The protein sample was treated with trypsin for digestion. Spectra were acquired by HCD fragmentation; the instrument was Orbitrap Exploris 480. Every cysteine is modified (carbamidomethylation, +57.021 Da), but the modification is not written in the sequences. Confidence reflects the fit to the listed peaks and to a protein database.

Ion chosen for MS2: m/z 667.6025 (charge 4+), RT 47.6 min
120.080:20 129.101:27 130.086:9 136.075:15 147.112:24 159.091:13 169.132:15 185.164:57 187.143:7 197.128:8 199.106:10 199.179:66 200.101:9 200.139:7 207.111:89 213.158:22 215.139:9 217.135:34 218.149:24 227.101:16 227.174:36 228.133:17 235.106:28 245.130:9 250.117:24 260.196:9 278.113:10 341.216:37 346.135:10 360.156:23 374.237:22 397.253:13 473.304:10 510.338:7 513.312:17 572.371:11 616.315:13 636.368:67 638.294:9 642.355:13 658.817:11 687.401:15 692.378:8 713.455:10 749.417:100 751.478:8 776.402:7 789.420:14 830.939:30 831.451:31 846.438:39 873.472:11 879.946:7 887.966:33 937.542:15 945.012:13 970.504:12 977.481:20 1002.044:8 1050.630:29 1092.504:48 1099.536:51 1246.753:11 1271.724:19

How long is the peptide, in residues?
The peptide has 22 residues.

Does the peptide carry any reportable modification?
None.

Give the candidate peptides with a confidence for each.
VLEYCNEEQKQPVLDALQIHLK
Confidence in the match: confident

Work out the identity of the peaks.
129.10 (y1-H2O); 130.09 (y1-NH3); 136.08 (Imm-Y); 147.11 (y1); 185.16 (a2); 213.16 (b2); 260.20 (y2); 397.25 (y3); 510.34 (y4); 751.48 (y6); 937.54 (y8); 945.01 (y16++); 1002.04 (y17++); 1050.63 (y9); 1246.75 (y11)

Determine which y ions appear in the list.
y1, y2, y3, y4, y6, y8, y9, y11, y16 and y17.

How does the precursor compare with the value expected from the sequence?
The mass error is +2.7 ppm, as the calculated m/z is 667.6007.